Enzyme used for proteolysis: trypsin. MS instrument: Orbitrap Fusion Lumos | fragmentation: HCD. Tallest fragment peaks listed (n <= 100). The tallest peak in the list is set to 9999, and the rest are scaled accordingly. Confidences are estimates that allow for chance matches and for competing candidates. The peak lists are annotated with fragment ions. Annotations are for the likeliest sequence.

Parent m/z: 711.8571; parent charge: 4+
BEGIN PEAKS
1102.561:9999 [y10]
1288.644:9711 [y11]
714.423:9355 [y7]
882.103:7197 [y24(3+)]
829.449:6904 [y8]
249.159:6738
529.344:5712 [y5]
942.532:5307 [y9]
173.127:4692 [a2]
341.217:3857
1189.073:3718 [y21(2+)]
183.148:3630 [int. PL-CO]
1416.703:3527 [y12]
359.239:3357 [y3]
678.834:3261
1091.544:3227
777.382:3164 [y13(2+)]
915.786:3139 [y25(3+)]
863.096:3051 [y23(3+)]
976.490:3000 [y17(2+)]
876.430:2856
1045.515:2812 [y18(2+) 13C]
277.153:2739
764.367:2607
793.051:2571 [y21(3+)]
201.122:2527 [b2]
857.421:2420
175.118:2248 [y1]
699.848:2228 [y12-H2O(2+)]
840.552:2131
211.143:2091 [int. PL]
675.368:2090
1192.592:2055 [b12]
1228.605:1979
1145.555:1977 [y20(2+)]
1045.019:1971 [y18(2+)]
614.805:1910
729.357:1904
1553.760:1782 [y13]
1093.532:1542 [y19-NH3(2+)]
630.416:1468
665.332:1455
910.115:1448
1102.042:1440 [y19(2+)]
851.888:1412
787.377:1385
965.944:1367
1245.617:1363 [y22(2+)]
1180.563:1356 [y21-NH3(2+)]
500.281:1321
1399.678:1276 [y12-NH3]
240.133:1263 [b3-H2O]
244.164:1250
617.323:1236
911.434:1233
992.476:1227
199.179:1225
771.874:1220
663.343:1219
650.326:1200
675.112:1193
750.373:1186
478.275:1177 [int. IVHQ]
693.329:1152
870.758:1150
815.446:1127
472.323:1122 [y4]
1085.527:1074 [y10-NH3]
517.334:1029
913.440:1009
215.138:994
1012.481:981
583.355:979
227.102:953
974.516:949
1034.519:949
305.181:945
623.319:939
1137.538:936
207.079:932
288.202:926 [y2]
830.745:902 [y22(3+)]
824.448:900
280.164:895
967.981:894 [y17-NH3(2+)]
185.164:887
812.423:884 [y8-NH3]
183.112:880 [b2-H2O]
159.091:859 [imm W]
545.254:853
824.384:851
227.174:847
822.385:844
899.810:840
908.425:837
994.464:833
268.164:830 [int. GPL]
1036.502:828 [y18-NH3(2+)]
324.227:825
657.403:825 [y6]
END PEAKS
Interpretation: VTGPLSSNHGEIVHQWC(cam)LDGQGIALR
Est. probability: 99%
Alternative assignments: none
Molecular formula: C123H194N38O38S
Error: -5.1 ppm
Explained intensity: 60%
Backbone bonds with an ion: 23 of 25
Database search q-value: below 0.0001
Neutral mass: 2843.399 Da